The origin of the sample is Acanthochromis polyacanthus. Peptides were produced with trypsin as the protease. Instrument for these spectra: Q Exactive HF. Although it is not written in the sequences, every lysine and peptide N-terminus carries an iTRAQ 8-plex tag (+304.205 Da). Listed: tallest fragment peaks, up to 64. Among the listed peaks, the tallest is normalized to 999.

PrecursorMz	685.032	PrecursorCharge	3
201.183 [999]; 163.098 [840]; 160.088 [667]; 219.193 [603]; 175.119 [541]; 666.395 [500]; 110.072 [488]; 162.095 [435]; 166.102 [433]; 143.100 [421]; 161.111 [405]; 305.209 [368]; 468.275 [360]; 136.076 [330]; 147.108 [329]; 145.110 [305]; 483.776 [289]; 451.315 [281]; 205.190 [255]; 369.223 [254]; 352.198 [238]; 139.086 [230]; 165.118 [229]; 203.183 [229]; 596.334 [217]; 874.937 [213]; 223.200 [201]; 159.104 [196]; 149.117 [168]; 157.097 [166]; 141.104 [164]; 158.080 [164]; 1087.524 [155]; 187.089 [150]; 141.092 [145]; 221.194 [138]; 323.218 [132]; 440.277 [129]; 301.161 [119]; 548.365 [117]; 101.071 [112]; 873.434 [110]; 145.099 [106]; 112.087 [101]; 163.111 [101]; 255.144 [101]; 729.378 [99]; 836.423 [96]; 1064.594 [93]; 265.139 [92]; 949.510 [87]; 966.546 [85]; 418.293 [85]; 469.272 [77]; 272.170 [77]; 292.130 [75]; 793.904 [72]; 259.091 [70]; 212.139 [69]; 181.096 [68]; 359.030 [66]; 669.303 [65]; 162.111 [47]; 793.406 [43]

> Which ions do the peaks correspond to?
Q immonium (101.07); R-NH3 immonium (112.09); Y immonium (136.08); y1 (175.12); y2-NH3 (255.14); y2 (272.17); int(SGR) (301.16); y3-NH3 (352.20); y3 (369.22); a1 (440.28); b1 (468.28); y9++ (483.78); b2 (596.33); y6 (666.40); y14++ (729.38); y15++ (793.41); y15++ iso1 (793.90); b5 (873.43); y9-NH3 (949.51); y9 (966.55); b7 (1087.52)

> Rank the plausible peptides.
YQYGGVN(deam)SGRPVTPPR (98%)

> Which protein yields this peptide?
Serine/threonine-protein phosphatase (PPP1CB, A0A3Q1FK26), residues 304 to 319; number of other genes with the same peptide: 4.